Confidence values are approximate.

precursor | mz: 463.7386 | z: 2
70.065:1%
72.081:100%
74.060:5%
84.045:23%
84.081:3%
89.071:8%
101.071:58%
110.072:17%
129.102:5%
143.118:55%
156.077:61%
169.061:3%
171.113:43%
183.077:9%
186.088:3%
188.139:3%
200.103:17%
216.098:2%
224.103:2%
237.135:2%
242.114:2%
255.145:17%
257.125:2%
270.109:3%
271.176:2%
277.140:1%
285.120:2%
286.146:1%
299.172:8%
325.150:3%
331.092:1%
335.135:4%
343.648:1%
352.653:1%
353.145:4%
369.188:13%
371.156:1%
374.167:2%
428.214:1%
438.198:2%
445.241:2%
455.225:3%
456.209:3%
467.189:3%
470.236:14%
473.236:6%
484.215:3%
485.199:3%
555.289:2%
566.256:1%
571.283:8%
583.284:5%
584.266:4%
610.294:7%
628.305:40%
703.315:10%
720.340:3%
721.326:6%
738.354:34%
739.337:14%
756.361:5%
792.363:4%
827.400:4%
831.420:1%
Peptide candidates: {"VAQGTTNVH": "99%"}
Intensity explained: 83% | Bond coverage: 8 of 8 | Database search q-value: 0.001 | Taxon: Homo sapiens | Neutral mass: 925.463 Da | Order not fixed by the main ion series: none
Peak identities: imm. V (72.081); imm. T (74.060); imm. Q-NH3 (84.045); imm. Q (101.071); imm. H (110.072); a2 (143.118); y1 (156.077); b2 (171.113); internal-QG (186.088); internal-AQ (200.103); internal-TN (216.098); y2-H2O (237.135); y2 (255.145); internal-AQG (257.125); a3 (271.176); y5-H2O²⁺ (277.140); y5²⁺ (286.146); b3 (299.172); y3 (369.188); internal-GTTN (374.167); prec-NH3²⁺ (455.225); y4 (470.236); y5 (571.283); y6-H2O (610.294); y6 (628.305); y7-H2O (738.354); y7-NH3 (739.337); y7 (756.361); y8 (827.400)

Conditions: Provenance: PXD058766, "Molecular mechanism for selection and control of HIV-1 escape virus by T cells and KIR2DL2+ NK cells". The study covers Homo sapiens and Human immunodeficiency virus 1. No protease was used to prepare these peptides. The peptides were measured on Q Exactive HF.